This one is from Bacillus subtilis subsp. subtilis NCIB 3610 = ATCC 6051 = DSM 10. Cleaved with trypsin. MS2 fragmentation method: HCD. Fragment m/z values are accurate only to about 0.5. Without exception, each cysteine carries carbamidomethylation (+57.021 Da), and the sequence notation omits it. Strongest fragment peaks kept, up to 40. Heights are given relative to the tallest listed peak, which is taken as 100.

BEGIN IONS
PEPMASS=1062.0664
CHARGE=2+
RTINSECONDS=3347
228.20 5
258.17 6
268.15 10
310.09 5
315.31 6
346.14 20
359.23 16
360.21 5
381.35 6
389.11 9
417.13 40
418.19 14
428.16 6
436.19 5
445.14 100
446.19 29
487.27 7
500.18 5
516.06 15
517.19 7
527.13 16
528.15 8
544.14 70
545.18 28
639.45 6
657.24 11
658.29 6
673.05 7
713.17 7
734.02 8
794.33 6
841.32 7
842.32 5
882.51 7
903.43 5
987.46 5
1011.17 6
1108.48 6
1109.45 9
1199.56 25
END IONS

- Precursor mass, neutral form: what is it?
  2122.118 Da, where the mass equals 2 times (m/z − 1.00728).

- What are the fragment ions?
  359.23 = y3 | 487.27 = y4 | 987.46 = y8 | 1199.56 = y10 | 734.02 = y13(2+) | 346.14 = b3 | 445.14 = b4 | 544.14 = b5 | 657.24 = b6 | 258.17 = b2-NH3 | 428.16 = b4-NH3 | 527.13 = b5-NH3 | 639.45 = b6-H2O | 417.13 = a4 | 516.06 = a5 | 1108.48 = a11 | 360.21 = y3 13C | 446.19 = b4 13C | 545.18 = b5 13C | 658.29 = b6 13C

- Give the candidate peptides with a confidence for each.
  [Gln->pyro-Glu]-QYAVVLPAVPDTNVWKPDK (0.99)

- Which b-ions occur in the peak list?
  b3, b4, b5 and b6.

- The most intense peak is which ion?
  The peak at m/z 445.14 is the ion b4, which here means the first 4 residues (QYAV), charge 1+.

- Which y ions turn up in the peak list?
  y3, y4, y8, y10 and y13.